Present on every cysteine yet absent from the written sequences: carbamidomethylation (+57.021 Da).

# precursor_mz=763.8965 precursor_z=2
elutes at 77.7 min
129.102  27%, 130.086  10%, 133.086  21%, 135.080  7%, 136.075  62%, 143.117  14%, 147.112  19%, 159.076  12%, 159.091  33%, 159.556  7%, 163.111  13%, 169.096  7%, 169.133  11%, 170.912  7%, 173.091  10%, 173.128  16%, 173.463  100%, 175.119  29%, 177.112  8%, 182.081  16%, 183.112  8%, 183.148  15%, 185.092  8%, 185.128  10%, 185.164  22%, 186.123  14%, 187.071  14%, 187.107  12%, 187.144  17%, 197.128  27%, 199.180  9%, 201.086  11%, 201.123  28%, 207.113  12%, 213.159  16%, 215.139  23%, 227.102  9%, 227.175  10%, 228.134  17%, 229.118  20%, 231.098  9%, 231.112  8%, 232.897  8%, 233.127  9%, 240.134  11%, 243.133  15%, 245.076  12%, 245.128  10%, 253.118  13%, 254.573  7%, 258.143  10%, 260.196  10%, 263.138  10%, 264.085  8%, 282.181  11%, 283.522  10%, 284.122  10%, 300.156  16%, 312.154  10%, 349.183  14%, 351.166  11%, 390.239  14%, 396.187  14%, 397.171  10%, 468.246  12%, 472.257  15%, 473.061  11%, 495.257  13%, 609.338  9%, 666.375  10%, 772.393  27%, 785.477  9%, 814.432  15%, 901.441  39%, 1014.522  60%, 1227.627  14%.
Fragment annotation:
immonium Y 136.08
y8+ 1014.52
y7+ 901.44
y1+ 175.12
y6+ 772.39
b3+ 300.16
y3+ 349.18
b4-H2O+ 396.19
b2+ 187.07
y10+ 1227.63
b5-H2O+ 495.26
a2+ 159.08
b4-NH3+ 397.17
y5+ 609.34
Sequence: EGLNVLEYFISSR, probability 99%
Mods: none | Chemical formula: C69H107N17O22 | Monoisotopic mass: 1525.7777 Da | Precursor error: +0.5 ppm | Intensity explained: 27% | Bond coverage: 8 of 12 | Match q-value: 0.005 | Observed mass: 1525.778 Da | Residues the ladder does not order: E1-G2, N4-V5, F9-I10

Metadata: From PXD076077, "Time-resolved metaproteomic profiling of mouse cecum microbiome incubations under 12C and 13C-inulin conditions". The proteins were cleaved with trypsin. The measurements used Orbitrap Fusion as the mass spectrometer and HCD for fragmentation.